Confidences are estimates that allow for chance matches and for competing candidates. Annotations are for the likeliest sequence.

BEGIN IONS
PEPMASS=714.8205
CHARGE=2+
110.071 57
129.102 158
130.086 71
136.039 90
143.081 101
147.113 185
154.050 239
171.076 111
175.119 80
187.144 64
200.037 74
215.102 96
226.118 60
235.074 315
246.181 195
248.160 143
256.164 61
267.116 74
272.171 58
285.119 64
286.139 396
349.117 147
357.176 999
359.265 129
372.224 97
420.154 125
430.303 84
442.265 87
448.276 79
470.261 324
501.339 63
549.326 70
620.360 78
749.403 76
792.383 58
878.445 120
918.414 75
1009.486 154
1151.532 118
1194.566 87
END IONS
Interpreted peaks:
129.102  y1-H2O
130.086  y1-NH3
147.113  y1
171.076  b2-CH4SO
235.074  b2
248.160  y2
285.119  b3-CH4SO
349.117  b3
420.154  b4
448.276  y4
549.326  y5
620.360  y6
749.403  y7
878.445  y8
1009.486  y9
1194.566  y11
Possible peptides:
* SM[+15.9949]NAMEEATTVTK: firm
Mass error: -0.5 ppm

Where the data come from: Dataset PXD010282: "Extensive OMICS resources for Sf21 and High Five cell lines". Species in the dataset: Spodoptera frugiperda and Trichoplusia ni. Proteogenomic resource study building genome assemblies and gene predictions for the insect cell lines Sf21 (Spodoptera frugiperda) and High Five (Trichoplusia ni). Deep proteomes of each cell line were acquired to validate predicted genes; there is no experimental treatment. Sample details: strain: Sf21; material: cells; extract: tryptic peptides, high pH reversed-phase prefractionated; method: MaxQuant Andromeda peak list, HCD FTMS. The proteins had been digested by trypsin. Note that fragments of known charge are reported as if singly charged.